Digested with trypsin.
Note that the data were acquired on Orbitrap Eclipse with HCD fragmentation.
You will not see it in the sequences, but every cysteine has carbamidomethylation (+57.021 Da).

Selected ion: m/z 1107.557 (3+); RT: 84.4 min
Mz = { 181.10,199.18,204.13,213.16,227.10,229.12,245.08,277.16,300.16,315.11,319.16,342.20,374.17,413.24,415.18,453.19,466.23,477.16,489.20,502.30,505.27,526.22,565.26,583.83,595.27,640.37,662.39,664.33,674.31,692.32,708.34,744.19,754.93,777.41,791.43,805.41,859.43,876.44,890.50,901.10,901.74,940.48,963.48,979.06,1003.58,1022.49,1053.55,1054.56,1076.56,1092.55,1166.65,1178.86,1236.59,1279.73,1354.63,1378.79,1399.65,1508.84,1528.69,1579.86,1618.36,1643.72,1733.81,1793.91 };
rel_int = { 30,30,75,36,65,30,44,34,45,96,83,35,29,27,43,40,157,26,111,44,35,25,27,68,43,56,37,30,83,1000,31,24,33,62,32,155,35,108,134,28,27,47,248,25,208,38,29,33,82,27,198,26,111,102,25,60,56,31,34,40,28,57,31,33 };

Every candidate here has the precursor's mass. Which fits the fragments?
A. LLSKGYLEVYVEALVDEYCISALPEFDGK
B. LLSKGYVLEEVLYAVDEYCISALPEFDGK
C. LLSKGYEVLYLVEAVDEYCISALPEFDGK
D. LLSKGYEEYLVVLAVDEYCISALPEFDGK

Candidate C. In terms of matched b and y ions, the counts are 18 for A, 16 for B, 23 for C and 15 for D.

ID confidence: very strong
Fragment annotation: 204.13 [y2+] | 319.16 [y3+] | 466.23 [y4+] | 595.27 [y5+] | 692.32 [y6+] | 805.41 [y7+] | 876.44 [y8+] | 963.48 [y9+] | 1076.56 [y10+] | 1236.59 [y11+] | 1399.65 [y12+] | 1528.69 [y13+] | 1643.72 [y14+] | 662.39 [b6+] | 791.43 [b7+] | 890.50 [b8+] | 1003.58 [b9+] | 502.30 [b9++] | 1166.65 [b10+] | 583.83 [b10++] | 1279.73 [b11+] | 640.37 [b11++] | 1378.79 [b12+] | 674.31 [y6-H2O+] | 199.18 [a2+] | 213.16 [internal-VL] | 227.10 [internal-PE] | 229.12 [internal-EV] | 245.08 [internal-DE] | 277.16 [internal-LY] | 300.16 [internal-VEA] | 342.20 [internal-EVL] | 374.17 [internal-PEF] | 413.24 [internal-LVEA] | 415.18 [internal-EAVD] | 489.20 [internal-PEFD] | 505.27 [internal-YEVL]